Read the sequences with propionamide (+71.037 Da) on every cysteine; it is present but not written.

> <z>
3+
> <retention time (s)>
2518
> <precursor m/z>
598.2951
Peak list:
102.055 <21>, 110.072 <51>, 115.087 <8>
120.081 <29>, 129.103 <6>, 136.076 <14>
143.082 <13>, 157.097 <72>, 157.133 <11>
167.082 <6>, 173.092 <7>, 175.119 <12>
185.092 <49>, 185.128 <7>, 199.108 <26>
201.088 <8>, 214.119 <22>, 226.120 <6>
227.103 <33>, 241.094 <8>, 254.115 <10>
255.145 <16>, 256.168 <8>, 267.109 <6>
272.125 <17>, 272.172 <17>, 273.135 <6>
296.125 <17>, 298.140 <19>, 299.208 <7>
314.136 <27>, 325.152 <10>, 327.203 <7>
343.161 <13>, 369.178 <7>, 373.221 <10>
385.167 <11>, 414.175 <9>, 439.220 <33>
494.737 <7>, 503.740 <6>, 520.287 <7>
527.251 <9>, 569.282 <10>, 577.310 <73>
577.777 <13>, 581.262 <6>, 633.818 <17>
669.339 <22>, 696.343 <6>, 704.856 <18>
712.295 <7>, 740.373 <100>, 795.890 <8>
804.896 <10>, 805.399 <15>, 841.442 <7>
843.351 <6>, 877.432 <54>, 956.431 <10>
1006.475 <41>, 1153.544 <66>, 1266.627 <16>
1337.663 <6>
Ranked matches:
1) SPEAAAIFEHYGFTPR	confident
Modifications: none
Monoisotopic mass: 1791.8580 Da
Mass error: +3.0 ppm
Share of listed intensity explained: 92%
Cleavages seen: 15 of 15
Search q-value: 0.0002
Peak labels:
740.373 y6
577.310 y5
157.097 a2
1153.544 y9
877.432 y7
110.072 immonium H
185.092 b2
1006.475 y8
439.220 y7 2+
227.103 int PE
120.081 immonium F
314.136 b3
199.108 int TP
214.119 int AAA
669.339 y11 2+
102.055 immonium E
298.140 int PEA
704.856 y12 2+
296.125 b3-H2O
272.172 y2
633.818 y10 2+
272.125 int EAA
255.145 y2-NH3
1266.627 y10
805.399 y14 2+ 13C
136.076 immonium Y
343.161 int EAAA
143.082 int AA
175.119 y1
157.133 int AI-CO
254.115 int EAA-H2O
804.896 y14 2+
569.282 y15 3+
373.221 y3
414.175 int FEH
527.251 b6
256.168 int AAI
201.088 int EA
795.890 y14-H2O 2+
115.087 int AA-CO
520.287 y4
185.128 int AI
327.203 int AAAI
369.178 int PEAA
173.092 int EA-CO
494.737 y8-H2O 2+
503.740 y8 2+
1337.663 y11
267.109 int EH
696.343 y12-NH3 2+
167.082 b2-H2O

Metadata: The proteins were cleaved with trypsin. Measured on Q Exactive.